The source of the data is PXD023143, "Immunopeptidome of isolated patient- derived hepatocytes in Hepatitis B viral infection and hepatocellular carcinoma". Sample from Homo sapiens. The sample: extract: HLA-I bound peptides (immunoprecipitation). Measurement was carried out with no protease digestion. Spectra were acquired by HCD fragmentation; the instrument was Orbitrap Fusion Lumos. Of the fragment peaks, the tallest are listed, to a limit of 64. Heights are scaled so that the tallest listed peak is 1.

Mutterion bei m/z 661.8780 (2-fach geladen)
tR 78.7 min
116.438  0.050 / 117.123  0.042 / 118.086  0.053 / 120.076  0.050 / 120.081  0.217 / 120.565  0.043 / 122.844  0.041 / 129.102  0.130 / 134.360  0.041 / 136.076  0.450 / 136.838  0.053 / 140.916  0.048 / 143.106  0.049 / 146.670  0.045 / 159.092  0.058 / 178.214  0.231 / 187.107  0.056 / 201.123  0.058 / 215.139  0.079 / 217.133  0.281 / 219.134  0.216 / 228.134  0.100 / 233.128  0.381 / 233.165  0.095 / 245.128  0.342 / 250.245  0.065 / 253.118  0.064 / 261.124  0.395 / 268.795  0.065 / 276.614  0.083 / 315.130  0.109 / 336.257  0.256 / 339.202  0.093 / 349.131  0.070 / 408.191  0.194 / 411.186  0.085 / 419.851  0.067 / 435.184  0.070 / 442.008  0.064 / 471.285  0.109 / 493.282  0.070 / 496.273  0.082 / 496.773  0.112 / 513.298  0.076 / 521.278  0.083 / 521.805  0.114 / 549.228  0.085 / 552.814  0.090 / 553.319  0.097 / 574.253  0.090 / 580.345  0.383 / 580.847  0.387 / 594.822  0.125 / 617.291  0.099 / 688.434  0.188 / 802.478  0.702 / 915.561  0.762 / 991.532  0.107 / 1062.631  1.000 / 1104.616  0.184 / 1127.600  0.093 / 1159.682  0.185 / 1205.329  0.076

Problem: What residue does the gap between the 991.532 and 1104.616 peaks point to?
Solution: A residue mass of 113.084, that of leucine or isoleucine (L/I), matches the observed gap of 113.084.

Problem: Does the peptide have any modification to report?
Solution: None to report.

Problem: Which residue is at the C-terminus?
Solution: The residue is valine (V).

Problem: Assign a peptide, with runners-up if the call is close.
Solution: YPFINSRIITV
Assignment confidence: 0.99

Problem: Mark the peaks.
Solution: 118.086 [y1]; 120.081 [immonium F]; 136.076 [immonium Y]; 201.123 [y2-H2O]; 215.139 [internal IT]; 217.133 [internal PF-CO]; 219.134 [y2]; 228.134 [internal IN]; 233.128 [a2]; 245.128 [internal PF]; 261.124 [b2]; 408.191 [b3]; 493.282 [a4]; 496.273 [b8^2]; 521.278 [b4]; 552.814 [b9^2]; 553.319 [b9^2 M+1]; 580.345 [y10^2]; 580.847 [y10^2 M+1]; 594.822 [b10-NH3^2]; 688.434 [y6]; 802.478 [y7]; 915.561 [y8]; 991.532 [b8]; 1062.631 [y9]; 1104.616 [b9]; 1159.682 [y10]

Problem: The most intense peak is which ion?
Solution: m/z 1062.631: y9, the last 9 residues (FINSRIITV), charge 1+.

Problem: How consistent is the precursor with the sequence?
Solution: Expected m/z 661.8770; deviation +1.5 ppm.

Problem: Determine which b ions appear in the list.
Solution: b2, b3, b4, b8 and b9.

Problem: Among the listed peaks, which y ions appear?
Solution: y1, y2, y6, y7, y8, y9 and y10.